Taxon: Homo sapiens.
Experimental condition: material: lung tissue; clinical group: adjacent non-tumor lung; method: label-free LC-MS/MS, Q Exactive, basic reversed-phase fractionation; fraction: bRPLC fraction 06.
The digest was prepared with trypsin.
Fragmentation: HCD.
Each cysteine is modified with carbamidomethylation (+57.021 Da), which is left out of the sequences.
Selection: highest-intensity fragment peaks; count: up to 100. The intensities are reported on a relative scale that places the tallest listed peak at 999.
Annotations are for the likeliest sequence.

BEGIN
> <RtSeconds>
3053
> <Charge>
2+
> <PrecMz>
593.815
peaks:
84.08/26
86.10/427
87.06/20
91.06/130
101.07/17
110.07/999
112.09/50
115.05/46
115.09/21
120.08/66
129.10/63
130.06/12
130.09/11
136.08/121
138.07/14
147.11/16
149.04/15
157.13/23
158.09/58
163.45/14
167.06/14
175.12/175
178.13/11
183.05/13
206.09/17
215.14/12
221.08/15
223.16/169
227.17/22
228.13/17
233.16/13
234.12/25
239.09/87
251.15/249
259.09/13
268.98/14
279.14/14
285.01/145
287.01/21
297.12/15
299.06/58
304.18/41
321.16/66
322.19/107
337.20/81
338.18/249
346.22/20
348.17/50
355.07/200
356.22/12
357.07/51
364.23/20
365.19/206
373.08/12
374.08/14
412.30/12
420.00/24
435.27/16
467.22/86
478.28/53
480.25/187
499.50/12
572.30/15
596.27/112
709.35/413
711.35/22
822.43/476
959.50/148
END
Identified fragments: 86.10 immonium L/I, 87.06 a1, 110.07 immonium H, 112.09 immonium R-NH3, 115.05 b1, 136.08 immonium Y, 158.09 y1-NH3, 175.12 y1, 223.16 int LH-CO, 227.17 int LL, 228.13 b2, 251.15 int LH, 259.09 int EE, 321.16 y2-NH3, 337.20 a3, 338.18 y2, 356.22 int LLE, 364.23 int LHL, 365.19 b3, 467.22 y3, 478.28 b4, 480.25 y7 2+, 596.27 y4, 709.35 y5, 822.43 y6, 959.50 y7
Candidates:
  [Carbamyl]-ALHLLEEYR [99%]
Formula: C53H83N15O16
Monoisotopic mass: 1185.6142 Da
Intensity explained: 75%
Bond coverage: 8 of 8
Precursor neutral mass: 1185.615 Da
Residues the ladder does not order: none